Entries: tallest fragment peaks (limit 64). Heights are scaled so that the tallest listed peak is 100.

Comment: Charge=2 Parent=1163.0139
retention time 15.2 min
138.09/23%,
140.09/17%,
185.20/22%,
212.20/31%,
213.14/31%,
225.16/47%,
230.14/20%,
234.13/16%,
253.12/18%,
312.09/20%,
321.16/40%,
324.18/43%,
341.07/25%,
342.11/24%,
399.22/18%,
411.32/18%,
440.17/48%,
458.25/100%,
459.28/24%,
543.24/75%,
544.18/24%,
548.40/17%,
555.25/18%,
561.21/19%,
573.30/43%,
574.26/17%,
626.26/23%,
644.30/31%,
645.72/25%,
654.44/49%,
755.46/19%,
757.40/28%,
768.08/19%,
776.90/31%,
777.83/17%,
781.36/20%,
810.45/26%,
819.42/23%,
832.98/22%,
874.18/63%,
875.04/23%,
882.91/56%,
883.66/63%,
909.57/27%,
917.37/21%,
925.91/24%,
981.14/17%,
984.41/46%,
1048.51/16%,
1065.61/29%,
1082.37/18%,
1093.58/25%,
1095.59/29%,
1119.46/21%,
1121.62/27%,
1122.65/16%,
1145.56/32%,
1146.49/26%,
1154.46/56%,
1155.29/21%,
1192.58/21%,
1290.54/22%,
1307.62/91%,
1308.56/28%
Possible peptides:
#1 QTESDPDADRTTLNHADHSSK: 0.99
Mods: none
Calculated monoisotopic mass: 2324.0265 Da
Precursor error: -5.7 ppm
Backbone bonds with an ion: 10 of 20
Protein's organism: Homo sapiens
Interpreted peaks:
212.20 b2-H2O
213.14 b2-NH3
230.14 b2
234.13 y2
321.16 y3
341.07 b3-H2O
458.25 y4
459.28 y4 isotope
543.24 b5-H2O
555.25 y5-H2O or y10++
561.21 b5
573.30 y5
574.26 y5 isotope
626.26 y6-H2O
644.30 y6
755.46 b7-H2O
776.90 y14++
781.36 y7
882.91 y16++
984.41 y18++
1048.51 y19++
1154.46 precursor-H2O++
1192.58 y11-H2O

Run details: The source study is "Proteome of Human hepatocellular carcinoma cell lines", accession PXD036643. The origin of the sample is Homo sapiens. Recorded for this sample: run type: fraction series; strain: HCCLM3; material: cultured cells; health: hepatocellular carcinoma; medium: DMEM with 10% fetal bovine serum; extract: whole-cell lysate tryptic peptides, high-pH reversed-phase fractionated; fraction: 1. Digestion enzyme: trypsin. Instrument and fragmentation method: Q Exactive HF, HCD. Fragment masses are of low resolution, good to about 0.5 m/z.